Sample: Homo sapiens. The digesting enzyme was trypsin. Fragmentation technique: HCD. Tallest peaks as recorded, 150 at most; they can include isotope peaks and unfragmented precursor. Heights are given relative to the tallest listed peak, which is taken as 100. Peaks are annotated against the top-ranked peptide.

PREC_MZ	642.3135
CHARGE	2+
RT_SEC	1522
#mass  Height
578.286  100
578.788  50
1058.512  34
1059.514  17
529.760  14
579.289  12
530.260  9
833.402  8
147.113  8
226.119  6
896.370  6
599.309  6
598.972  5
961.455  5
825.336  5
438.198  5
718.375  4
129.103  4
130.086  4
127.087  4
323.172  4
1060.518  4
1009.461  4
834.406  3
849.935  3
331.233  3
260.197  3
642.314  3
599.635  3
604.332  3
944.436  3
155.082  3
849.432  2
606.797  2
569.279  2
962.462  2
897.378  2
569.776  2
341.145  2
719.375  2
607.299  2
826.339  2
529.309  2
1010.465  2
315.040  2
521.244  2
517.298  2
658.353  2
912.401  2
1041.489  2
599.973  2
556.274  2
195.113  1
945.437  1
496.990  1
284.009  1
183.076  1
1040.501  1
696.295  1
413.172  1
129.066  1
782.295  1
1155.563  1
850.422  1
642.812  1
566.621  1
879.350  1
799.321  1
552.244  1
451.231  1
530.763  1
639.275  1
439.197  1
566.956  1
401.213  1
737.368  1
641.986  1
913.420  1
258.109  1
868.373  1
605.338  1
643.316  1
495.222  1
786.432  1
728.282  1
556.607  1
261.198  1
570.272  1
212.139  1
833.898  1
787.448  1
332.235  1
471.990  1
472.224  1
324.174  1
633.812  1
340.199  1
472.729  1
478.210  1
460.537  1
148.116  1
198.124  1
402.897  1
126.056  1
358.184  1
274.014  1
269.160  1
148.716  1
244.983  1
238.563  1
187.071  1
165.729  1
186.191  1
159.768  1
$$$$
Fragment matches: 147.113 y1 +K | 260.197 y2 +L | 331.233 y3 +A | 517.298 y5 +GE | 604.332 y6 +S | 718.375 y7 +N | 833.402 y8 +D | 961.455 y9 +Q | 1058.512 y10 +P | 529.760 y10++ | 1155.563 y11 +P | 578.286 y11++ | 606.797 y12++ +G | 129.066 b2 +AG | 226.119 b3 +P | 323.172 b4 +P | 451.231 b5 +Q | 129.103 y1-H2O | 130.086 y1-NH3 | 944.436 y9-NH3 | 472.224 y9-H2O++ | 1040.501 y10-H2O | 1041.489 y10-NH3 | 521.244 y10-NH3++ | 569.279 y11-H2O++ | 198.124 a3 | 642.314 parent++ | 127.087 internal-GP-CO | 155.082 internal-GP | 187.071 internal-GE | 195.113 internal-PP | 258.109 internal-GEA | 341.145 internal-PQD | 438.198 internal-PPQD | 552.244 internal-PPQDN | 639.275 internal-PPQDNS | 148.116 y1 isotope | 261.198 y2 isotope | 324.174 b4 isotope | 332.235 y3 isotope | 472.729 y9-H2O++ isotope | 530.260 y10++ isotope | 530.763 y10++ 2nd isotope | 569.776 y11-H2O++ isotope | 578.788 y11++ isotope | 579.289 y11++ 2nd isotope | 605.338 y6 isotope | 607.299 y12++ isotope | 642.812 parent++ isotope | 643.316 parent++ 2nd isotope | 719.375 y7 isotope | 834.406 y8 isotope | 945.437 y9-NH3 isotope | 962.462 y9 isotope | 1059.514 y10 isotope | 1060.518 y10 2nd isotope
Candidate peptides:
1. AGPPQDNSGEALK (very strong, 99%)
Elemental formula: C53H86N16O21
Matched intensity: 83%
Backbone bonds with an ion: 11 of 12
Residues whose order the peaks leave open: G9-E10